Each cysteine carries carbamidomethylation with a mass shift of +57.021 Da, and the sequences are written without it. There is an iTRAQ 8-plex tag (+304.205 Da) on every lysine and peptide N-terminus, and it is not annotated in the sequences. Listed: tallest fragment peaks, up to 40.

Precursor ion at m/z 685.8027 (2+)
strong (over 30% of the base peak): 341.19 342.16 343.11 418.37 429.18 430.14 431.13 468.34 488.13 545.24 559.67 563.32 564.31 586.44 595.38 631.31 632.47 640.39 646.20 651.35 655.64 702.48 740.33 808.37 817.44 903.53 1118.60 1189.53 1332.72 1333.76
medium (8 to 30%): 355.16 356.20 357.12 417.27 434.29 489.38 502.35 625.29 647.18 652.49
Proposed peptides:
#1 YYADGEDAY, firm, 99%
Modifications: only the fixed ones; Monoisotopic mass: 1369.5981 Da; Error: -5.3 ppm; Backbone bonds with an ion: 6 of 8; Precursor neutral mass: 1369.591 Da; Termini: one end was not made by the enzyme; Residues the ladder does not order: G5-D7
Matched peaks: [(740.33, "y7"), (903.53, "y8"), (468.34, "b1"), (631.31, "b2"), (702.48, "b3"), (817.44, "b4"), (1118.60, "b7"), (1189.53, "b8"), (632.47, "b2 iso1")]

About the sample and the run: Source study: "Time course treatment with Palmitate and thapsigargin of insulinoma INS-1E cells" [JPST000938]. Species of origin: Rattus rattus. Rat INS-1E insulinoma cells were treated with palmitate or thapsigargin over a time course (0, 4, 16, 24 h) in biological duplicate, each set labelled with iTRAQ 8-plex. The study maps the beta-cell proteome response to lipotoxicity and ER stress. Sample conditions: material: INS-1E insulinoma cells; strain: INS-1E. enzyme=trypsin. Acquired on LTQ Orbitrap Velos with CID. Low-resolution MS/MS; allow 0.5 m/z on fragment masses.